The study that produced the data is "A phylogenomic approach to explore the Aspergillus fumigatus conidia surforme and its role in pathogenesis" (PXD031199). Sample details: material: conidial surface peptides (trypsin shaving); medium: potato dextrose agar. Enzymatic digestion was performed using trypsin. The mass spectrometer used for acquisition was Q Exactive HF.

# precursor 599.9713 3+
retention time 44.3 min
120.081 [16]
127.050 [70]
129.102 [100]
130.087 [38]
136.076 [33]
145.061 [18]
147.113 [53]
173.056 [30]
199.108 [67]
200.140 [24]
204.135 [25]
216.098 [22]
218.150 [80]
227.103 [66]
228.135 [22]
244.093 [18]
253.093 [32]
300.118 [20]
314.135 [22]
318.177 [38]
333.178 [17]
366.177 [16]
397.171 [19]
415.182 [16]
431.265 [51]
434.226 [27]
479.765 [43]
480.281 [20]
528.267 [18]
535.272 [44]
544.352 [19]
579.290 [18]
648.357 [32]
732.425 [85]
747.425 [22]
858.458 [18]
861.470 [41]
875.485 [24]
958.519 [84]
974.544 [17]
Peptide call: GDATNLDHVQVLTTDAK
Confidence: 0.99
Formula: C75H124N22O29
Monoisotopic mass: 1796.8905 Da
Intensity explained: 42%
Bond coverage: 11 of 16
Fragment ions:
120.081 [16] (unassigned)
127.050 [70] (unassigned)
129.102 [100] (y1-H2O)
130.087 [38] (y1-NH3)
136.076 [33] (unassigned)
145.061 [18] (a2)
147.113 [53] (y1)
173.056 [30] (b2)
199.108 [67] (unassigned)
200.140 [24] (y2-H2O)
204.135 [25] (unassigned)
216.098 [22] (a3)
218.150 [80] (y2)
227.103 [66] (unassigned)
228.135 [22] (unassigned)
244.093 [18] (b3)
253.093 [32] (unassigned)
300.118 [20] (unassigned)
314.135 [22] (unassigned)
318.177 [38] (unassigned)
333.178 [17] (y3)
366.177 [16] (internal LDH)
397.171 [19] (unassigned)
415.182 [16] (unassigned)
431.265 [51] (unassigned)
434.226 [27] (y4)
479.765 [43] (unassigned)
480.281 [20] (unassigned)
528.267 [18] (unassigned)
535.272 [44] (y5)
544.352 [19] (unassigned)
579.290 [18] (unassigned)
648.357 [32] (y6)
732.425 [85] (unassigned)
747.425 [22] (y7)
858.458 [18] (y8-NH3)
861.470 [41] (unassigned)
875.485 [24] (y8)
958.519 [84] (unassigned)
974.544 [17] (y9)